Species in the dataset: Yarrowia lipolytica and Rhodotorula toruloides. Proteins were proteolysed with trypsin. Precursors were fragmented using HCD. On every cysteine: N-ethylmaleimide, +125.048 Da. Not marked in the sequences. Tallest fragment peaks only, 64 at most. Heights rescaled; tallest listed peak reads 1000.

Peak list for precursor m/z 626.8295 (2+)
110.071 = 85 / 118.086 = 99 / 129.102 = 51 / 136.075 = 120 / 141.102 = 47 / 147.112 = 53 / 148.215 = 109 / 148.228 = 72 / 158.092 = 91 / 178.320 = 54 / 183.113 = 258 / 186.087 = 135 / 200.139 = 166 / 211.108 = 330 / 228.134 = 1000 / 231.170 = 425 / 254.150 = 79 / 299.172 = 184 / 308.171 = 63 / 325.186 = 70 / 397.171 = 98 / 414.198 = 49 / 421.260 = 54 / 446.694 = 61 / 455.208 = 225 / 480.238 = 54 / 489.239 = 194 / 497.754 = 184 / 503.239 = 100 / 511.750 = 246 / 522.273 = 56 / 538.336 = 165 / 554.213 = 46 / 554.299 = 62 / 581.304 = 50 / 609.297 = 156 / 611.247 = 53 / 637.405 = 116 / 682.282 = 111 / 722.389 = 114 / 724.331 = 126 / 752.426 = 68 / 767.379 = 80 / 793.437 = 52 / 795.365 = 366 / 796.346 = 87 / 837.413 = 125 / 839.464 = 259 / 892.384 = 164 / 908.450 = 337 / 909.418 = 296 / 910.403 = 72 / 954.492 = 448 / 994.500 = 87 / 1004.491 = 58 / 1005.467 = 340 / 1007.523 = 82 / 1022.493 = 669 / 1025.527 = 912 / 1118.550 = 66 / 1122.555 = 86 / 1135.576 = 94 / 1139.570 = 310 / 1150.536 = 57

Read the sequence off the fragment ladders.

Precursor (2+) at m/z 626.8295: neutral mass 1251.644 Da.

y series, read from the C-terminus, starting from water plus a proton (19.018):
y1 118.086: +99.068 = V
y2 231.170: +113.084 = L/I
y? 538.336: +307.166 = unidentified residues
y? 637.405: +99.069 = V
y? 752.426: +115.021 = D
y? 839.464: +87.038 = S
y? 954.492: +115.028 = D
y? 1025.527: +71.035 = A
y? 1139.570: +114.043 = N
Last y ion to MH+: 113.08 = L/I

Reading the b ions from the N-terminus, with a proton (1.007) as the start:
b2 228.134: +227.127 = maybe A + R, or L/I + N, or Q + V; order not shown
b3 299.172: +71.038 = A
b4 414.198: +115.026 = D
b? 1022.493: +608.295 = unidentified residues
b? 1135.576: +113.083 = L/I
Step from the last b ion to MH+ less water: 99.07 = V

These singly charged ions give only part of the sequence: LNADSDV<307.166>LV. Mass does not tell L from I, so L stands for either.

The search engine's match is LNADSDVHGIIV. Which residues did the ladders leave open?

307.166: HGI, 307.164 by calculation
The peptide's calculated mass is 1251.646 Da.

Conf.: 0.99
Identified fragments: 118.086 (y1); 231.170 (y2); 538.336 (y5); 637.405 (y6); 752.426 (y7); 839.464 (y8); 954.492 (y9); 1025.527 (y10); 1139.570 (y11); 228.134 (b2); 299.172 (b3); 414.198 (b4); 455.208 (b9++); 1022.493 (b10); 511.750 (b10++); 1135.576 (b11); 1007.523 (y10-H2O); 211.108 (b2-NH3); 397.171 (b4-NH3); 892.384 (b9-NH3); 446.694 (b9-NH3++); 1004.491 (b10-H2O); 1005.467 (b10-NH3); 503.239 (b10-NH3++); 1118.550 (b11-NH3); 200.139 (a2); 994.500 (a10); 158.092 (NA-CO internal); 186.087 (NA internal); 308.171 (HGI internal); 421.260 (HGII internal); 110.071 (imm. H)